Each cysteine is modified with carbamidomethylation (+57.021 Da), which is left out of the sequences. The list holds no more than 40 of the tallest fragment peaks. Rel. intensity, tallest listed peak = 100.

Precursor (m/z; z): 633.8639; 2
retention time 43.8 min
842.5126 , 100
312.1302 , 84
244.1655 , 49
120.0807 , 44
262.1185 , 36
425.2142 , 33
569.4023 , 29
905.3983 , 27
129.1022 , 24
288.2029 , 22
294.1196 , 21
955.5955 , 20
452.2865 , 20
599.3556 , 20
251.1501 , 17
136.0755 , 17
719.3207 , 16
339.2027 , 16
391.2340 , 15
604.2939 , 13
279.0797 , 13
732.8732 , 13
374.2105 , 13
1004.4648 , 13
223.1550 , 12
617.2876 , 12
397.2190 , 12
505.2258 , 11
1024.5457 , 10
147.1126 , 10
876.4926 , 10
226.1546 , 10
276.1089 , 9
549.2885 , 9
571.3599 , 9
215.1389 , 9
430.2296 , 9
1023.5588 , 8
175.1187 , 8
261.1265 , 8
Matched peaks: 120.0807 = F immonium, 129.1022 = y1-H2O+, 147.1126 = y1+, 223.1550 = internal HL-CO, 226.1546 = y2-H2O+, 244.1655 = y2+, 251.1501 = internal HL, 294.1196 = b3-H2O+, 312.1302 = b3+, 339.2027 = internal PIQ, 374.2105 = y3-NH3+, 391.2340 = y3+, 397.2190 = a4+, 425.2142 = b4+, 452.2865 = internal LPIQ, 599.3556 = internal PIQLF, 842.5126 = y7+, 876.4926 = b8+, 955.5955 = y8+, 1023.5588 = b9+
Peptide: SSHLPIQLFPK (near certain)
Modifications: none
Elemental formula: C60H95N15O15
Explained intensity: 65%
Cleavages seen: 5 of 10
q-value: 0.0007
Species: Homo sapiens
Residues whose order the peaks leave open: S1-H3, P5-L8

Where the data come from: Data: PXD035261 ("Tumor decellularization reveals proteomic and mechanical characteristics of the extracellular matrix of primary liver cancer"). The sample under study is from Homo sapiens. The protein sample was treated with trypsin for digestion. How were the spectra acquired? On Orbitrap Fusion Lumos, using HCD.